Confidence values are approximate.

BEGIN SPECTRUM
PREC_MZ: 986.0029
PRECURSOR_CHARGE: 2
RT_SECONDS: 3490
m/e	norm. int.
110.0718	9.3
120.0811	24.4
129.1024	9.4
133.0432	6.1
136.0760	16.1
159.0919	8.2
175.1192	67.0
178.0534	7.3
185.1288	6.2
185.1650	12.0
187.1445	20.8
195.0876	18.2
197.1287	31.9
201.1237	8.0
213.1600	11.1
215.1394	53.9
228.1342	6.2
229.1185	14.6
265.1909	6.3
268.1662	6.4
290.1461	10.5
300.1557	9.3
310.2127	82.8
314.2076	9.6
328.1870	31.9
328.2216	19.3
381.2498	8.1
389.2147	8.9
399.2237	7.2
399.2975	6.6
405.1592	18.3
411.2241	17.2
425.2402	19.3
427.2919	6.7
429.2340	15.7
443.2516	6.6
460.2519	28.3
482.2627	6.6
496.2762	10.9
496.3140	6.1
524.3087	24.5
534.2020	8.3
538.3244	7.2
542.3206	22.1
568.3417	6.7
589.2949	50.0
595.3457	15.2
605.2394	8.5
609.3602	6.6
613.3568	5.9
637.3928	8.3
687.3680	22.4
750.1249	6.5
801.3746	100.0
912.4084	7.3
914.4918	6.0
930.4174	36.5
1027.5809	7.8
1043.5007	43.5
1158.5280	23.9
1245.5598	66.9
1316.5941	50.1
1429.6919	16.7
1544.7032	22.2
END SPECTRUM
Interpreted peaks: 175.1192 = y1 +R, 290.1461 = y2 +D, 389.2147 = y3 +V, 460.2519 = y4 +A, 589.2949 = y5 +E, 801.3746 = y7 +PD, 930.4174 = y8 +E, 1043.5007 = y9 +L, 1158.5280 = y10 +D, 1245.5598 = y11 +S, 1316.5941 = y12 +A, 1429.6919 = y13 +L, 1544.7032 = y14 +D, 215.1394 = b2 +LT, 328.2216 = b3 +I, 427.2919 = b4 +V, 542.3206 = b5 +D, 912.4084 = y8-18, 197.1287 = b2-18, 310.2127 = b3-18, 524.3087 = b5-18, 637.3928 = b6-18, 187.1445 = a2, 399.2975 = a4, 185.1288 = internal LA, 185.1650 = internal IV-28, 201.1237 = internal DL-28, 213.1600 = internal IV, 229.1185 = internal DL, 300.1557 = internal DLA, 314.2076 = internal TIV, 328.1870 = internal IVD, 399.2237 = internal VDLA, 429.2340 = internal TIVD
Top hit: LTIVDLASDLEPDEAVDR
Confidence: firm, 99%
Explained intensity: 75% | Measured neutral mass: 1969.991 Da

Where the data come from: The sample analysed here came from Macrostomum lignano. Sample details: strain: DV1; material: tail tissue; extract: deglycosylated. Digested with trypsin. Measured on Q Exactive (HCD).